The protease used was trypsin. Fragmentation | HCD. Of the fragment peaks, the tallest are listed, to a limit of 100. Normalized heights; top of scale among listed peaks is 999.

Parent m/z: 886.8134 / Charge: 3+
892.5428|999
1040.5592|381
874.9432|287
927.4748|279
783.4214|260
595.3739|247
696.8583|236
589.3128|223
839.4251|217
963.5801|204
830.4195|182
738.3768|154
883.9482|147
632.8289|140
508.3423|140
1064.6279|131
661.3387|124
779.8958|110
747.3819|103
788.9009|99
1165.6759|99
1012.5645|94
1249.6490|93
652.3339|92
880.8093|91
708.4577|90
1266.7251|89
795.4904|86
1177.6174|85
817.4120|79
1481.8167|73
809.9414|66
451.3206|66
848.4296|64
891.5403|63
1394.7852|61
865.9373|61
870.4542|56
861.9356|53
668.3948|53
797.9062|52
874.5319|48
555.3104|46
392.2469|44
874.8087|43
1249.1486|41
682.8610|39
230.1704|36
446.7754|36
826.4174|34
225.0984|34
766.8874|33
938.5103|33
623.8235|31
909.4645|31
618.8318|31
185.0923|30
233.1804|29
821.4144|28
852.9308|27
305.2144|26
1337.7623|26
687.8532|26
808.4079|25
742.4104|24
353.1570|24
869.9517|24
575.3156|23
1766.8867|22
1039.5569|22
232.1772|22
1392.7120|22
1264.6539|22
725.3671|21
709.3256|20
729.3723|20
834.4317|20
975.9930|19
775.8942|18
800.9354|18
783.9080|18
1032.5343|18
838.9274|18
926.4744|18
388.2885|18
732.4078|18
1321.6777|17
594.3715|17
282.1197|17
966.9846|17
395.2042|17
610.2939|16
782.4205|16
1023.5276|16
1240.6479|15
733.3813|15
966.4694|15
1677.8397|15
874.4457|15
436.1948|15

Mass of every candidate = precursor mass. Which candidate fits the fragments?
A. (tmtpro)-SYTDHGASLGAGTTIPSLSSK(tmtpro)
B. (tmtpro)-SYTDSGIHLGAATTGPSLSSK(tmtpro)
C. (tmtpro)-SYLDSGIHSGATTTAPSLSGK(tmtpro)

The peptide is (tmtpro)-SYLDSGIHSGATTTAPSLSGK(tmtpro) (C).

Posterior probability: 99%
Peak annotations:
892.54  y6
1040.56  b7
874.94  b15-H2O 2+
927.47  b6
783.42  b4
595.37  y3
696.86  b11 2+
589.31  b8 2+
839.43  b14-H2O 2+
963.58  y7
738.38  b12-H2O 2+
883.95  b15 2+
632.83  b9 2+
508.34  y2
1064.63  y8
661.34  b10 2+
747.38  b12 2+
788.90  b13-H2O 2+
1165.68  y9
1012.56  a7
652.33  b10-H2O 2+
880.81  p-H2O 3+
708.46  y4
1266.73  y10
795.49  y5
1177.62  b8
1481.82  y13
809.94  y14 2+
451.32  y1
848.43  b14 2+
1394.79  y12
870.45  b5
668.39  b3
797.91  b13 2+
874.53  y6-H2O
555.31  b2
392.25  b1
446.78  y6 2+
225.10  HS internal
938.51  y17 2+
623.82  b9-H2O 2+
909.46  b6-H2O
185.09  PS internal
305.21  intact tag
1337.76  y11
687.85  b11-H2O 2+
353.16  HSGA internal
1766.89  b15
1392.71  b11
1264.65  b9
975.99  b17 2+
800.94  y14-H2O 2+
1032.53  b18 2+
732.41  y13-H2O 2+
1321.68  b10
282.12  HSG internal
966.98  b17-H2O 2+
395.20  SGIH internal
1023.53  b18-H2O 2+
1677.84  b14-H2O